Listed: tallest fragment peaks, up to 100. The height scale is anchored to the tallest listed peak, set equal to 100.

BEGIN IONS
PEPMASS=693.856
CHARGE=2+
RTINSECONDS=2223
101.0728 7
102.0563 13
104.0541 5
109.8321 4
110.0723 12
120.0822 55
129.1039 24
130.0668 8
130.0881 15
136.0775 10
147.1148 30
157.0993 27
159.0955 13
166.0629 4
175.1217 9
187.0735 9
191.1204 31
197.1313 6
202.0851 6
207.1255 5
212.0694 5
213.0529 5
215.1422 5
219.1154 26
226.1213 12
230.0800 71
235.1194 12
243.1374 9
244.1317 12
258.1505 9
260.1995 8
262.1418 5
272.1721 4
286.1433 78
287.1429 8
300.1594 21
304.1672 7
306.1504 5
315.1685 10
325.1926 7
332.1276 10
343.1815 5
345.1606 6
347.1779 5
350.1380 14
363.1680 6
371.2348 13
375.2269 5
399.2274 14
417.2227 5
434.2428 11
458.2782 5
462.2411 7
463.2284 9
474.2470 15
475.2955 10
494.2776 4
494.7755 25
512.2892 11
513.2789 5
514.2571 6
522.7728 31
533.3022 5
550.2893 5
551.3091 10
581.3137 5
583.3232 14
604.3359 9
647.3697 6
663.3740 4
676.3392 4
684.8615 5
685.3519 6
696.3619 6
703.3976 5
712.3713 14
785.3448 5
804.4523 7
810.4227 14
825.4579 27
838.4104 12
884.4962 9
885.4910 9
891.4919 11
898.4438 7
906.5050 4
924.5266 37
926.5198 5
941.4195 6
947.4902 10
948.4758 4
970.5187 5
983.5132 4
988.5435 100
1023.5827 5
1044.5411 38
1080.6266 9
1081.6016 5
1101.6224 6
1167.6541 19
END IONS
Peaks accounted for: 147.1148 (y1 +K) | 260.1995 (y2 +I) | 810.4227 (y6) | 947.4902 (y7 +H) | 474.2470 (y7^2) | 1044.5411 (y8 +P) | 522.7728 (y8^2) | 230.0800 (b2 +DN) | 941.4195 (b8) | 129.1039 (y1-18) | 130.0881 (y1-17) | 514.2571 (y8-17^2) | 212.0694 (b2-18) | 213.0529 (b2-17) | 202.0851 (a2) | 315.1685 (a3) | 325.1926 (internal NLP) | 785.3448 (internal PHYNSW) | 110.0723 (imm H) | 136.0775 (imm Y) | 159.0955 (imm W)
Proposed peptide: DNLPHYNSWIK, probability 99%
Mods: none | Chemical formula: C64H91N17O18 | Explained intensity: 26% | Cleavages seen: 7 of 10 | Species: Homo sapiens | Observed mass: 1385.697 Da | Residues the ladder does not order: D1-N2, Y6-S8

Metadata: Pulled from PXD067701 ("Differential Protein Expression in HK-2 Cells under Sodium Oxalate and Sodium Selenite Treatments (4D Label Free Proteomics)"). Biological source: Homo sapiens. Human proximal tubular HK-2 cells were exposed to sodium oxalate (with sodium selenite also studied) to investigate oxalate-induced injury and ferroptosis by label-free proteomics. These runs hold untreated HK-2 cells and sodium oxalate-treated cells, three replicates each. The sample: strain: HK-2; material: cells; treatment: sodium oxalate. Digest: trypsin. Fragmentation by HCD; spectra measured on Q Exactive.